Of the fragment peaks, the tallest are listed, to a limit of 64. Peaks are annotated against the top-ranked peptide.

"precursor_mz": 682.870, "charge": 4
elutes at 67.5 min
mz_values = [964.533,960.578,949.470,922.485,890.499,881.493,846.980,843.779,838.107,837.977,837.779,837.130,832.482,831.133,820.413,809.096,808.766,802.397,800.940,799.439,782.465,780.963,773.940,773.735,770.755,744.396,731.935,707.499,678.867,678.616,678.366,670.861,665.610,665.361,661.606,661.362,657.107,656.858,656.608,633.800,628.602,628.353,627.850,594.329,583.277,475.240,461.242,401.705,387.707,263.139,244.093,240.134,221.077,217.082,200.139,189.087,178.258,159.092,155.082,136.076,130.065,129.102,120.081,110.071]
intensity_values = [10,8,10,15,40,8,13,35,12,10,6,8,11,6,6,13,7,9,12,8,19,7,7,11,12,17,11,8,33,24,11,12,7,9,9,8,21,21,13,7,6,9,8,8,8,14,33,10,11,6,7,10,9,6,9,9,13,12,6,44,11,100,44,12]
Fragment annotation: 221.077 (y2 +DS) | 832.482 (y7) | 960.578 (y8 +K) | 731.935 (y12++) | 782.465 (y13++ +T) | 846.980 (y14++ +E) | 890.499 (y15++ +S) | 843.779 (y20+++) | 200.139 (b2 +AK) | 802.397 (b6) | 401.705 (b6++) | 949.470 (b7 +F) | 475.240 (b7++) | 583.277 (b9++ +SE) | 633.800 (b10++ +T) | 773.940 (y13-NH3++) | 837.977 (y14-H2O++) | 881.493 (y15-H2O++) | 678.366 (prec-H2O++++) | 678.616 (prec-NH3++++) | 120.081 (immonium F) | 159.092 (immonium W) | 678.867 (prec-NH3++++ M+1)
Rank 1: AKMREWFSETFQKVKEKLKIDS (confidence 0.90)
Modifications: none | Elemental formula: C124H198N32O35S | Calculated monoisotopic mass: 2727.4418 Da | Matched intensity: 39% | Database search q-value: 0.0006 | From protein: Apolipoprotein C-I (APOC1, P02654) | Position in protein: 62-83 | Taxon: Homo sapiens | Measured neutral mass: 2727.451 Da

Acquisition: The sample was prepared from Homo sapiens. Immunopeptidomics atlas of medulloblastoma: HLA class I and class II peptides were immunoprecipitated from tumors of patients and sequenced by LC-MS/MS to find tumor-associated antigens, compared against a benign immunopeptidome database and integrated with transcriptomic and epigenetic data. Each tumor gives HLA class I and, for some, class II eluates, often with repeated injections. The sample: material: brain tumor tissue; clinical group: medulloblastoma; extract: HLA class II immunoprecipitation (Tü39 and L243). Peptides analyzed as is, no protease digest. Fragmentation by HCD; spectra measured on Orbitrap Fusion Lumos.